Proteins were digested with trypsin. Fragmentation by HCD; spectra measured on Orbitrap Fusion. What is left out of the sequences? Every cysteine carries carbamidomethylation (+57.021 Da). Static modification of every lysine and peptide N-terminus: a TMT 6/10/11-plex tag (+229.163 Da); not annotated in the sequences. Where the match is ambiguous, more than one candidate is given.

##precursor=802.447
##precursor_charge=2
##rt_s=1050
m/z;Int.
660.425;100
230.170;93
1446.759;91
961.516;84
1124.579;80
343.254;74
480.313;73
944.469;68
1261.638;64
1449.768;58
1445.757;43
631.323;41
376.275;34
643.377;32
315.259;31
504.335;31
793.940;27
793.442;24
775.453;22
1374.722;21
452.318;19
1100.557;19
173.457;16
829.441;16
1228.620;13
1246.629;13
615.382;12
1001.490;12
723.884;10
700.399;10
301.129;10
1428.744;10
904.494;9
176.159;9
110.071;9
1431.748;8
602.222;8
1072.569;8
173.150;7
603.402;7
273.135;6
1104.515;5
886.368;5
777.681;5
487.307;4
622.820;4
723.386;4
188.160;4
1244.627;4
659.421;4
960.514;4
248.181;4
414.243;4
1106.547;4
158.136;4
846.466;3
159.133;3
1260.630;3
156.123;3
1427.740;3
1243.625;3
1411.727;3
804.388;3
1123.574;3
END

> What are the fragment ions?
ion	m/z
y1 +K	376.275
y2 +Q	504.335
y3 +V	603.402
y4 +G	660.425
y5 +N[Deamidated]	775.453
y6 +E	904.494
y7 +G	961.516
y8 +Y	1124.579
y9 +H	1261.638
y9²⁺	631.323
b1 +L	343.254
b2 +H	480.313
b3 +Y	643.377
b4 +G	700.399
b5 +E	829.441
b6 +N[Deamidated]	944.469
b7 +G	1001.490
b8 +V	1100.557
b9 +Q	1228.620
y2-NH3	487.307
y9-H2O	1243.625
a1	315.259
a2	452.318
a3	615.382
a8	1072.569
precursor-H2O²⁺	793.442
precursor-NH3²⁺	793.940
internal-HY-CO	273.135
internal-HY	301.129
imm H	110.071
intact tag	230.170
y9-H2O M+1	1244.627

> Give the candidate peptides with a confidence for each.
LHYGEN[Deamidated]GVQK (prob. 0.99)

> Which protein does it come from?
Semenogelin-1 (SEMG1, P04279), residues 298 to 307.